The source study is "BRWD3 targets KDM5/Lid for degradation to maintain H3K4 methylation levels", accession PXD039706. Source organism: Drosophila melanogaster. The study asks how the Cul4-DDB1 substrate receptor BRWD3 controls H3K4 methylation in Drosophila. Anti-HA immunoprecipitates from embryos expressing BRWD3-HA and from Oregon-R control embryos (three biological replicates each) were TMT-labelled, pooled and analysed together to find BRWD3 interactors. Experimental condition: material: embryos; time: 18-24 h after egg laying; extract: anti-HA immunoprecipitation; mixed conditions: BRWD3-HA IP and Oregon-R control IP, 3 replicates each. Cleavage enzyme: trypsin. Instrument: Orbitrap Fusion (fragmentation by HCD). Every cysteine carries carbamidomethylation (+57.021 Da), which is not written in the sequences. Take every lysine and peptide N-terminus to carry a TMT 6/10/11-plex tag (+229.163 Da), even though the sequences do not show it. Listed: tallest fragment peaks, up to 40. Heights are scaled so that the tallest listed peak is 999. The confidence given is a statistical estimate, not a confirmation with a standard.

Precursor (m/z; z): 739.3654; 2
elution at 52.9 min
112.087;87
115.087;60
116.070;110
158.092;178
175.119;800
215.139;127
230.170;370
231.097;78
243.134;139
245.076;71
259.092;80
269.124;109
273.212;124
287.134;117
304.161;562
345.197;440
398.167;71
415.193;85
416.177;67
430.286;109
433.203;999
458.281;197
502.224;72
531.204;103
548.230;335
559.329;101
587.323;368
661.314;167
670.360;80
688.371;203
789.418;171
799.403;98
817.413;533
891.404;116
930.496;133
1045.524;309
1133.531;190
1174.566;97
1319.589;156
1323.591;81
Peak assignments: {"175.119": "y1 +R", "304.161": "y2 +E", "433.203": "y3 +E", "548.230": "y4 +D", "661.314": "y5 +L", "891.404": "y7 +TE", "1133.531": "y9 +LE", "345.197": "b1 +D", "458.281": "b2 +L", "587.323": "b3 +E", "688.371": "b4 +T", "817.413": "b5 +E", "930.496": "b6 +L", "1045.524": "b7 +D", "1174.566": "b8 +E", "158.092": "y1-NH3", "287.134": "y2-NH3", "415.193": "y3-H2O", "416.177": "y3-NH3", "531.204": "y4-NH3", "670.360": "b4-H2O", "799.403": "b5-H2O", "430.286": "a2", "559.329": "a3", "789.418": "a5", "215.139": "int(LE-CO)", "231.097": "int(ET)", "243.134": "int(LE)", "245.076": "int(DE)", "259.092": "int(EE)", "112.087": "imm R-NH3", "230.170": "intact tag"}
Candidate: DLETELDEER
P(correct): 0.99
Mods: only the fixed ones; Error: +1.1 ppm; From protein: Myosin heavy chain, non-muscle (zip, Q99323); Order not shown by the fragments: none